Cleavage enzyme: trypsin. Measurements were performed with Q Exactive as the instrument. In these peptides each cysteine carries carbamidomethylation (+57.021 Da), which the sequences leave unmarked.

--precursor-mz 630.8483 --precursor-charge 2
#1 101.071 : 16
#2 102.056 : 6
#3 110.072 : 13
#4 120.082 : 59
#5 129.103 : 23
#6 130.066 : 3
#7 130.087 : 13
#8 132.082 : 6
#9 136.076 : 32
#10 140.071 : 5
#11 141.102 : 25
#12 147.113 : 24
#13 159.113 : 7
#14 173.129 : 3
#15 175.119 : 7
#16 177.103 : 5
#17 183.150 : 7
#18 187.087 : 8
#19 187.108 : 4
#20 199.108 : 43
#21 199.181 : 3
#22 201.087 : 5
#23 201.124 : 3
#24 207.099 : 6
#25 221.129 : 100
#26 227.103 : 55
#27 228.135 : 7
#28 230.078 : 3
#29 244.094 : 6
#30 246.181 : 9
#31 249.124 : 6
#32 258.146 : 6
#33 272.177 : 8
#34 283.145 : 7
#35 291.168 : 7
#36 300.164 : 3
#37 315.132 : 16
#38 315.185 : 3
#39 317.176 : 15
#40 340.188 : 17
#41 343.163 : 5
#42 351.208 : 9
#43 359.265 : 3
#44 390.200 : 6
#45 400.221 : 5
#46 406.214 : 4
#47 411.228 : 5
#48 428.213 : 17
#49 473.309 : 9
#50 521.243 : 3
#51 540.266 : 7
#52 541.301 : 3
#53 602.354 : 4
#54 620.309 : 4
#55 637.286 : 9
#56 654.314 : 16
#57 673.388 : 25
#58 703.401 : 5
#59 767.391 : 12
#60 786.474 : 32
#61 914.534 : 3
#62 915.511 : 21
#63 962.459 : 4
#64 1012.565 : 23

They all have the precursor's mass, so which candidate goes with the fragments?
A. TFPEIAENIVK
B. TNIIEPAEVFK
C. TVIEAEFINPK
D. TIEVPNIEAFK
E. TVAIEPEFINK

Answer: A (TFPEIAENIVK). Number of matched b and y ions: 10 for A, 1 for B, 2 for C, 1 for D and 2 for E.

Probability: 99%
Peak identities: 102.056 [E immonium], 120.082 [F immonium], 129.103 [y1-H2O], 130.087 [y1-NH3], 147.113 [y1], 221.129 [a2], 246.181 [y2], 249.124 [b2], 315.132 [int(AEN)], 340.188 [int(PEI)], 359.265 [y3], 428.213 [int(IAEN)], 473.309 [y4], 540.266 [int(PEIAE)], 602.354 [y5], 654.314 [int(PEIAEN)], 673.388 [y6], 786.474 [y7], 915.511 [y8], 1012.565 [y9]